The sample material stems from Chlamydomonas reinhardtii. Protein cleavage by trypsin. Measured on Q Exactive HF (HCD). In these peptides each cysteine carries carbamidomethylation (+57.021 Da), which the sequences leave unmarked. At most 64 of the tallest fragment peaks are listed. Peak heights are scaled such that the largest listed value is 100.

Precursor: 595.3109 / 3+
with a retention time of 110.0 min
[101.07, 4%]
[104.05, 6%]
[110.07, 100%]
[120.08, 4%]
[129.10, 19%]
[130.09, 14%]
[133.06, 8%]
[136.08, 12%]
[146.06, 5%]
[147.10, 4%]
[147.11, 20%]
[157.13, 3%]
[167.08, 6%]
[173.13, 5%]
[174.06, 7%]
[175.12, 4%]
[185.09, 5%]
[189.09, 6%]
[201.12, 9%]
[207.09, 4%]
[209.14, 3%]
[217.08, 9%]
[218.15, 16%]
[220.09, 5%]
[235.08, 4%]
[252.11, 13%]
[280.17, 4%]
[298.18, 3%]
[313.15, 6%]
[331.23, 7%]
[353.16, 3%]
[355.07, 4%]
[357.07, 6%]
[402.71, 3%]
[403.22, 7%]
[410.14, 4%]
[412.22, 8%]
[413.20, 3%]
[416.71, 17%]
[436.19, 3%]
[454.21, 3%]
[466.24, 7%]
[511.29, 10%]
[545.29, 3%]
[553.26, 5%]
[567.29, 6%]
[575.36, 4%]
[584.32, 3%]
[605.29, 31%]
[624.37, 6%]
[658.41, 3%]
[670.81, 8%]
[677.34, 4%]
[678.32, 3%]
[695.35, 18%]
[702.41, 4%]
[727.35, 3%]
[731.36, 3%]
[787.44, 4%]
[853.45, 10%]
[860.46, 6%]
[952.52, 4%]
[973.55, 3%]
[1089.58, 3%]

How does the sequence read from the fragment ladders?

The precursor is at m/z 595.3109, its charge is 3+, and its neutral mass is 1782.911 Da.

The y series goes from the C-terminus, and its starting value is water plus a proton (19.018):
y1 147.11: +128.09 = K
y2 218.15: +71.04 = A
y3 331.23: +113.08 = L/I
y5 575.36: +244.13 = a gap, perhaps F + P, or L/I + M
y7 853.45: +278.09 = a gap, perhaps D + Y, or F + M, or M + M(+15.99)
y8 952.52: +99.07 = V
y9 1089.58: +137.06 = H
Subtracting the last y ion from MH+: 694.34 = a gap of unknown composition

b series, read from the N-terminus, starting from a proton (1.007):
b2 252.11: +251.10 = a gap, perhaps H + N
b3 353.16: +101.05 = T
b4 454.21: +101.05 = T
b5 567.29: +113.08 = L/I
b6 695.35: +128.06 = Q

These steps get as far as [251.10 Da]TTLQHV[278.09 Da][244.13 Da]LAK, leaving the gaps open. I and L are not distinguished.

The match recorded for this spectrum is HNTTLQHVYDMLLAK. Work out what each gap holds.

251.10 Da is HN, whose residues add up to 251.102.
278.09 Da is YD, whose residues add up to 278.090.
244.13 Da is ML, whose residues add up to 244.125.
The peptide's calculated mass is 1782.909 Da.

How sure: 0.99
Peak labels:
| m/z | ion |
|---|---|
| 101.07 | immonium Q |
| 104.05 | immonium M |
| 110.07 | immonium H |
| 129.10 | y1-H2O |
| 130.09 | y1-NH3 |
| 136.08 | immonium Y |
| 147.11 | y1 |
| 201.12 | y2-NH3 |
| 218.15 | y2 |
| 235.08 | b2-NH3 |
| 252.11 | b2 |
| 331.23 | y3 |
| 353.16 | b3 |
| 410.14 | internal-YDM |
| 416.71 | b7²⁺ |
| 436.19 | b4-H2O |
| 454.21 | b4 |
| 466.24 | b8²⁺ |
| 545.29 | y9²⁺ |
| 567.29 | b5 |
| 575.36 | y5 |
| 605.29 | b10²⁺ |
| 670.81 | b11²⁺ |
| 677.34 | b6-H2O |
| 678.32 | b6-NH3 |
| 695.35 | b6 |
| 727.35 | b12²⁺ |
| 853.45 | y7 |
| 952.52 | y8 |
| 1089.58 | y9 |